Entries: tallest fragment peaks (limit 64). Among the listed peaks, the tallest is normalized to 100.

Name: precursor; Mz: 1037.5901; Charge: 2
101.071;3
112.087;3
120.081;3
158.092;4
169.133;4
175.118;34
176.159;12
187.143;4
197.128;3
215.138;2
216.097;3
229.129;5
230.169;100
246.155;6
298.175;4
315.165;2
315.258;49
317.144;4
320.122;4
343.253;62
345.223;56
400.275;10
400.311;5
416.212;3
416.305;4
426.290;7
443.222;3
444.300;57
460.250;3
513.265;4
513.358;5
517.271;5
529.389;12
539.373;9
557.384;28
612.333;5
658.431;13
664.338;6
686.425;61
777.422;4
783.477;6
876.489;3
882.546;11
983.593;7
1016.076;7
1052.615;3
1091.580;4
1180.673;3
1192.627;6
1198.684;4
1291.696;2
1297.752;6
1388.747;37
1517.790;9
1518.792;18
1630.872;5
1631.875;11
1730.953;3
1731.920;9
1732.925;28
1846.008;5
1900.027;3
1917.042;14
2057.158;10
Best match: [TMT6plex]-ITIEPVTSQVIFGDVAR
Conf.: 99%
Also possible: nothing close
PTMs: a TMT 6/10/11-plex tag on the N-terminus | Calculated mass: 2073.1673 Da | Share of listed intensity explained: 84% | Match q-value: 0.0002 | Organism: Nematostella vectensis | Measured neutral mass: 2073.166 Da | Residues whose order the peaks leave open: S8-Q9
Marked peaks: {"cleaved tag": 230.169, "b1": 343.253, "b4": 686.425, "b2": 444.300, "y3": 345.223, "a1": 315.258, "y13": 1388.747, "y1": 175.118, "b3": 557.384, "a4": 658.431, "a3": 529.389, "b6": 882.546, "y16": 1731.920, "y14": 1517.790, "b3-H2O": 539.373, "b7": 983.593, "b2-H2O": 426.290, "y11": 1192.627, "y6": 664.338, "b5": 783.477, "b10": 1297.752, "y2": 246.155, "y15": 1630.872, "y5": 517.271, "internal-PVTSQV": 612.333, "y2-NH3": 229.129, "internal-PVT": 298.175, "a2": 416.305, "y10": 1091.580, "y1-NH3": 158.092, "y7": 777.422, "internal-FGD": 320.122, "b9": 1198.684, "internal-PVTSQ": 513.265, "internal-TI-CO": 187.143, "internal-TSQ": 317.144, "internal-PV-CO": 169.133, "Imm-R-NH3": 112.087, "y8": 876.489, "internal-PV": 197.128, "Imm-Q": 101.071, "b8-H2O": 1052.615, "internal-SQ": 216.097, "Imm-F": 120.081, "y4": 460.250, "b9-H2O": 1180.673, "y4-NH3": 443.222, "internal-VTSQ": 416.212, "internal-TI": 215.138, "y12": 1291.696, "internal-SQV": 315.165}

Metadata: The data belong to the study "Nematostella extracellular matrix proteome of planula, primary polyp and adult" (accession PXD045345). The origin of the sample is Nematostella vectensis. Conditions of this sample: material: decellularized mesoglea (extracellular matrix). Protease used: trypsin. Data were collected on Q Exactive.